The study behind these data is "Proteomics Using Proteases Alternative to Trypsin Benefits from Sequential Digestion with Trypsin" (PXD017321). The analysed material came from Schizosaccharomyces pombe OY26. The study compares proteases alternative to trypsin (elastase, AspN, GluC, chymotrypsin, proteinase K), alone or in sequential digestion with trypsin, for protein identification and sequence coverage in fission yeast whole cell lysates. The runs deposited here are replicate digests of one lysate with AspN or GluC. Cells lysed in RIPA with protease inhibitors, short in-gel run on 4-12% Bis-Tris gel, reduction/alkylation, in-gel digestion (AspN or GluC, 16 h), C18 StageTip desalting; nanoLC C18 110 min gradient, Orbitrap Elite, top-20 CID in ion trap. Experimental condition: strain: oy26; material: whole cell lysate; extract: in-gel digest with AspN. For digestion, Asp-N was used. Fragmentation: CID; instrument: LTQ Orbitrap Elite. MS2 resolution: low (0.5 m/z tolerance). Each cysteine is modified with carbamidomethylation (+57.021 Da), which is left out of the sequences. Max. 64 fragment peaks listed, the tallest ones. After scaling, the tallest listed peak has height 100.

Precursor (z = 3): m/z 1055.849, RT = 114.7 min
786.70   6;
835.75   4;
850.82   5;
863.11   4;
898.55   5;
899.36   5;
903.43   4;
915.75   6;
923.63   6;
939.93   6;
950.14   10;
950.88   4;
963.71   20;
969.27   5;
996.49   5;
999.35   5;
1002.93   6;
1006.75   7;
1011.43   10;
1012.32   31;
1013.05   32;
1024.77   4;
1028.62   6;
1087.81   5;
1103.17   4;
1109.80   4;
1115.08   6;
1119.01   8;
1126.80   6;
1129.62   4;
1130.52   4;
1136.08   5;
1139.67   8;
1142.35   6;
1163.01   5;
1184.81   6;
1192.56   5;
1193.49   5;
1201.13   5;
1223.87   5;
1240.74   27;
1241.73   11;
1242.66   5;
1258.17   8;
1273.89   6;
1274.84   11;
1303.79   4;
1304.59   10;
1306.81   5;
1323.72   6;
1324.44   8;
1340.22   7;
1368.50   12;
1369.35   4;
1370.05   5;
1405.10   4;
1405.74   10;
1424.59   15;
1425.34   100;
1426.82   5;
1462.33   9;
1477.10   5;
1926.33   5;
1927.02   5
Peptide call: DQLYVTYFGGHEESGLEPDLEARQLWL
Conf.: confident
Could also be: none in contention
Chemical formula: C144H209N35O46
Calculated mass: 3164.5091 Da
From protein: Alanine--tRNA ligase (ala1, O13914)
Protein positions: 136-162
Organism: Schizosaccharomyces pombe
Precursor neutral mass: 3164.525 Da
Explained peaks: y(8) 1028.62, y(10) 1240.74, y(20)^2+ 1142.35, y(23)^2+ 1323.72, y(24)^2+ 1405.10, b(17)^2+ 963.71, b(23)^2+ 1304.59, b(24)^2+ 1368.50, b(25)^2+ 1424.59, b(25)^3+ 950.14, y(17)^2+ or y(8)-NH3 1011.43, b(18)^2+ or b(26)^3+ 1012.32, y(10) 13C 1241.73